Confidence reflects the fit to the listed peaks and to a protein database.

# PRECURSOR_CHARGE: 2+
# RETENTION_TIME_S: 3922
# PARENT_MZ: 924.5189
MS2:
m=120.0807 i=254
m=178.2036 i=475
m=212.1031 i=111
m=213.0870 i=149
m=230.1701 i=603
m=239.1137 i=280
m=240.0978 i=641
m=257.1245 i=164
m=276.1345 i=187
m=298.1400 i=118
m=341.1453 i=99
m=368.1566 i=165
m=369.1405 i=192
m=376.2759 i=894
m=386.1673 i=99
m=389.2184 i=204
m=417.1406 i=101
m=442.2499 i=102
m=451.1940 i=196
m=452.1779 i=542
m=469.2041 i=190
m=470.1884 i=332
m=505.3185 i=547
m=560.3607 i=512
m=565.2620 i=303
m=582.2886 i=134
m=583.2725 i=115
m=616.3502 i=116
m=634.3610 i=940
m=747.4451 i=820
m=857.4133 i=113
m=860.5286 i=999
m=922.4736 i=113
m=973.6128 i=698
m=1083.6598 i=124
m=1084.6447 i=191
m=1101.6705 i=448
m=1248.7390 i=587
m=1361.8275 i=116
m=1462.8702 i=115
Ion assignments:
376.2759  y(1) +K[+229.1629]
505.3185  y(2) +E
634.3610  y(3) +E
747.4451  y(4) +I
860.5286  y(5) +L
973.6128  y(6) +L
1101.6705  y(7) +Q
1248.7390  y(8) +F
1361.8275  y(9) +L
1462.8702  y(10) +T
257.1245  b(2) +QQ
386.1673  b(3) +E
616.3502  y(3)-H2O
1083.6598  y(7)-H2O
1084.6447  y(7)-NH3
239.1137  b(2)-H2O
240.0978  b(2)-NH3
368.1566  b(3)-H2O
369.1405  b(3)-NH3
469.2041  b(4)-H2O
470.1884  b(4)-NH3
582.2886  b(5)-H2O
583.2725  b(5)-NH3
857.4133  b(7)-H2O
276.1345  int FQ
389.2184  int LFQ
120.0807  immonium F
230.1701  intact tag
What it could be:
  QQETLFQLLIEEK[+229.1629]: 99%
PTMs: a TMT 6/10/11-plex tag on K13 | Theoretical neutral mass: 1847.0243 Da | Mass error: -0.6 ppm | Explained intensity: 78% | Protein: Inositol polyphosphate 1-phosphatase (Inpp1, P49442) | Protein positions: 24-36 | Taxon: Mus musculus | Precursor neutral mass: 1847.023 Da | Residues whose order the peaks leave open: none

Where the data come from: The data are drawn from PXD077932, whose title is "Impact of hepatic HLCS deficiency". Sample: Mus musculus. The sample: run type: fraction series; material: liver; genotype: Hlcs floxed; time: 24 h fasted; tmt mix: eGFP-injected control and iCre-injected Hlcs liver knockout; fraction: 1. Protease: trypsin. Run on Orbitrap Fusion Lumos, fragmented with HCD.